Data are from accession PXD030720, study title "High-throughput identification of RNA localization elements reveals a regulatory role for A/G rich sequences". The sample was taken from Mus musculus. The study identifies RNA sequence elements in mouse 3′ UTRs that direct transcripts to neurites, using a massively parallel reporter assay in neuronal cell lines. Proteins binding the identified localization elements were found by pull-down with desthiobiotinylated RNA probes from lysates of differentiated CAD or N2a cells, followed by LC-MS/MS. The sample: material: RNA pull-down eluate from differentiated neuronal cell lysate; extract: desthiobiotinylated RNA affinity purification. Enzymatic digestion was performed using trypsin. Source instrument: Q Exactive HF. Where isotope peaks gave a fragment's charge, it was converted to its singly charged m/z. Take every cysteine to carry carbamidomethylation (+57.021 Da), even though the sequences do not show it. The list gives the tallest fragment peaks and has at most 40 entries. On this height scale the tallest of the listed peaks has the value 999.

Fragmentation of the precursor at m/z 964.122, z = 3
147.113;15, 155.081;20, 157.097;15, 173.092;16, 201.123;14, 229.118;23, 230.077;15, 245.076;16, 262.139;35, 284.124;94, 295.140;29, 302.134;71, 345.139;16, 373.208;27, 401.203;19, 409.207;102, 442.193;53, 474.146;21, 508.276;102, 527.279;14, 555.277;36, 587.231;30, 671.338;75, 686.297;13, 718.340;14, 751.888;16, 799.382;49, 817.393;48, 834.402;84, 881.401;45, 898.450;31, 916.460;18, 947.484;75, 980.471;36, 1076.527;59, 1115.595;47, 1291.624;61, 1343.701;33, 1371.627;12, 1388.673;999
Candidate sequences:
1. ATEVTSDLVDEDNLPSQELYYVFDK | 0.99
Elemental formula: C128H192N28O48; Share of listed intensity explained: 89%; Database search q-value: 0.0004; From protein: Terminal uridylyltransferase 4 (Tut4, B2RX14); Location: 895-919; Protein's organism: Mus musculus; Measured neutral mass: 2889.344 Da
Peak labels: [(1388.673, "y11"), (409.207, "y3"), (508.276, "y4"), (284.124, "b3-18"), (834.402, "y6"), (947.484, "y7"), (671.338, "y5"), (302.134, "b3"), (1291.624, "y10"), (1076.527, "y8"), (442.193, "int PSQE"), (799.382, "b8-18"), (817.393, "b8"), (555.277, "int PSQEL"), (262.139, "y2"), (898.450, "b9-18"), (373.208, "a4"), (229.118, "int EV"), (474.146, "int DEDN"), (155.081, "b2-18"), (401.203, "b4"), (916.460, "b9"), (245.076, "int DE"), (173.092, "b2"), (345.139, "int SQE"), (147.113, "y1"), (230.077, "int DN"), (718.340, "int PSQELY"), (201.123, "int VT"), (686.297, "b7-18")]